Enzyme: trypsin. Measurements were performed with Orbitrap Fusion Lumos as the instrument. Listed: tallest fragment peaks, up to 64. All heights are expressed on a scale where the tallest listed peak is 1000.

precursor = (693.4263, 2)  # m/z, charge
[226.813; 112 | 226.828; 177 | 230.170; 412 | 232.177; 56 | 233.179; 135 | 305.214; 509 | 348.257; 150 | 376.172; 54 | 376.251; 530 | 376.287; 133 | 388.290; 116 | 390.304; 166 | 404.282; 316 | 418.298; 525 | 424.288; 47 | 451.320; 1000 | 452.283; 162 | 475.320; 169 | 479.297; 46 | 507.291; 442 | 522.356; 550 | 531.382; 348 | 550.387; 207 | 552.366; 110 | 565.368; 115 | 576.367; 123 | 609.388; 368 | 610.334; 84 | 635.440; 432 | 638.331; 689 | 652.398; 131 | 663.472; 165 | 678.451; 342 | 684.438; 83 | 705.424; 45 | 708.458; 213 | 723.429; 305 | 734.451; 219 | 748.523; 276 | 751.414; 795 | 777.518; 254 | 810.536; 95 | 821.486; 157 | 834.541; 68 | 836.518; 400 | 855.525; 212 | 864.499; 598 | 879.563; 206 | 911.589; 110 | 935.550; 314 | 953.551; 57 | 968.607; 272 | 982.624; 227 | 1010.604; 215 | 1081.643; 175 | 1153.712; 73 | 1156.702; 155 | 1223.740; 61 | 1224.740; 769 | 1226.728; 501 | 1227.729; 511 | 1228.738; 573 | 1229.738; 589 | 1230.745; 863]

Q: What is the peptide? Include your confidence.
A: [TMTpro]-AMMLLAK[TMTpro] - very high

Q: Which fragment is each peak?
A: whole tag at 305.214; a1 at 348.257; int MML at 376.172; b1 at 376.251; y1 at 451.320; a2 at 479.297; b2 at 507.291; y2 at 522.356; a3 at 610.334; y3 at 635.440; b3 at 638.331; y4 at 748.523; b4 at 751.414; b5 at 864.499; y5 at 879.563; y6 at 1010.604
Likely also present: [TMTpro]-LIFVGTK[TMTpro]/2 at m/z 693.45, with b2 at 531.382; y2 at 552.366; y3 at 609.388; b3 at 678.451; y4 at 708.458; b4 at 777.518; b5 at 834.541; y5 at 855.525; y6 at 968.607